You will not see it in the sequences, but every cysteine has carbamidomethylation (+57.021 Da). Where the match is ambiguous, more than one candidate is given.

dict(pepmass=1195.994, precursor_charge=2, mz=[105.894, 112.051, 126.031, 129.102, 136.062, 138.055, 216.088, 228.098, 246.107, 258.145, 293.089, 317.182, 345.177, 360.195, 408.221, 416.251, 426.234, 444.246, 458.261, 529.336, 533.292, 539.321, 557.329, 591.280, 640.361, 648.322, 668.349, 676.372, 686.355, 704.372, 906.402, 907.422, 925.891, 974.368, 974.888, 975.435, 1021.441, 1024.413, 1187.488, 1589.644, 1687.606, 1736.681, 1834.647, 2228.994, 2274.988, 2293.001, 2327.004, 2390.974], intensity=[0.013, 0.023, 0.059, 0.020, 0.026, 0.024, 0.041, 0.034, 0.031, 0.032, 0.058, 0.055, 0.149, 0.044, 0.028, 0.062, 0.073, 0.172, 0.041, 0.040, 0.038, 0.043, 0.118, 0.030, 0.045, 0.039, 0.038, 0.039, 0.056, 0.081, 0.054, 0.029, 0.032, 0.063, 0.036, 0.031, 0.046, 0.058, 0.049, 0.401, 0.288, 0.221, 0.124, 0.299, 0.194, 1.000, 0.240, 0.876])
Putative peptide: STGVVIM[Oxidation]PTGES[Phospho]DDEEDEEKK 70% or STGVVIM[Oxidation]PT[Phospho]GESDDEEDEEKK 15%
The site of the modification is ambiguous.
Protein: PRKC apoptosis WT1 regulator protein (A0A913XDH6)
Neutral mass: 2389.973 Da
Fragment assignments, assuming the first:
| m/z | ion |
|---|---|
| 533.292 | y4 |
| 648.322 | y5 |
| 906.402 | y7 |
| 1021.441 | y8 |
| 1687.606 | y14 |
| 1834.647 | y15 |
| 974.368 | y16^2+ |
| 246.107 | b3 |
| 345.177 | b4 |
| 444.246 | b5 |
| 557.329 | b6 |
| 704.372 | b7 |
| 129.102 | y1-18 |
| 1589.644 | y14-98 |
| 1736.681 | y15-98 |
| 228.098 | b3-18 |
| 426.234 | b5-18 |
| 539.321 | b6-18 |
| 686.355 | b7-18 |
| 317.182 | a4 |
| 416.251 | a5 |
| 529.336 | a6 |
| 676.372 | a7 |
| 1187.488 | parent-17^2+ |
| 2390.974 | parent |
| 258.145 | internal TGV |
| 360.195 | internal VIM[Oxidation] |

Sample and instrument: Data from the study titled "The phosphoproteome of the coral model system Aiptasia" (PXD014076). The sample was sourced from Exaiptasia diaphana. Cleaved with trypsin. These are deconvoluted peaks, so an ion of higher charge, the precursor included, can appear at its 1+ m/z.